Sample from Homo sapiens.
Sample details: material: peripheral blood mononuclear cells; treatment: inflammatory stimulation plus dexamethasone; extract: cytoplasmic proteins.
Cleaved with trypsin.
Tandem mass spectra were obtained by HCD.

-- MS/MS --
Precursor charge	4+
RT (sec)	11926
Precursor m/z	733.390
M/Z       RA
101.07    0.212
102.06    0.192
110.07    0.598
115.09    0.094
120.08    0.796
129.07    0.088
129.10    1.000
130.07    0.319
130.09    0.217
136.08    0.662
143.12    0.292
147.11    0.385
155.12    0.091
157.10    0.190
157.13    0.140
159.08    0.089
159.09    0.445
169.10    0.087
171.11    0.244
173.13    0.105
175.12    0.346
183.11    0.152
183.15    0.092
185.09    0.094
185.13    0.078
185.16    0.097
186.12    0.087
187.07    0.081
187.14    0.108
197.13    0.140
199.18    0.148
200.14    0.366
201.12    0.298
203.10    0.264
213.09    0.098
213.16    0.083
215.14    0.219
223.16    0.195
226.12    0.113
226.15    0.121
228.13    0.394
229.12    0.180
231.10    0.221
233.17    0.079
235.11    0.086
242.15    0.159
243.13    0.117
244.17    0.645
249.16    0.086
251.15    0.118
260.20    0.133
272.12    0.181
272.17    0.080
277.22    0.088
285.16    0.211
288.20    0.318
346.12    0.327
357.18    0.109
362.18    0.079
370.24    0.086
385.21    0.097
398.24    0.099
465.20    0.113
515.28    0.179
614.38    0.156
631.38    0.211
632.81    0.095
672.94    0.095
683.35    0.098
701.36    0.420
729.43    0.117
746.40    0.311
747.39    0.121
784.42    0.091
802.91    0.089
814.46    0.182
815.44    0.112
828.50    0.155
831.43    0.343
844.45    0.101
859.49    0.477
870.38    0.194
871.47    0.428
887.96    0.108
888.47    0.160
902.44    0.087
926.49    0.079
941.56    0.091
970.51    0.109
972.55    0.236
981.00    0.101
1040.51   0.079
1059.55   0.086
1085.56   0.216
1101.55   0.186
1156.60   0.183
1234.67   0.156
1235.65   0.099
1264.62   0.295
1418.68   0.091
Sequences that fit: {"KGSELWLGVDALGLNIYEQN[Deamidated]DRLTPK": 0.85, "KGSELWLGVDALGLNIYEQ[Deamidated]NDRLTPK": 0.10}
The fragments leave the site open.
Mods: deamidation on N20
Chemical formula: C131H208N34O42
Theoretical neutral mass: 2929.5185 Da
Matched intensity: 41%
Taxon: Homo sapiens
Order taken from the database: K1-G2, S3-L5, L14-I16, E18-Q19, D21-T24
Annotated peaks, assuming the first: 101.07 imm(Q); 102.06 imm(E); 129.10 y1-H2O+; 130.09 y1-NH3+; 136.08 imm(Y); 147.11 y1+; 159.09 imm(W); 169.10 b2-NH3+; 186.12 b2+; 226.15 y2-H2O+; 242.15 int ALG; 244.17 y2+; 272.12 int GVD; 285.16 int GLN; 357.18 int DALG; 385.21 int LGVD; 398.24 int LGLN; 515.28 b5+; 632.81 y10++; 683.35 b6-H2O+; 701.36 b6+; 729.43 y6+; 802.91 y13++; 814.46 b7+; 831.43 y14++; 844.45 y7+; 871.47 b8+; 887.96 y15++; 981.00 y17++; 1085.56 b10+; 1101.55 y9+; 1156.60 b11+; 1264.62 y10+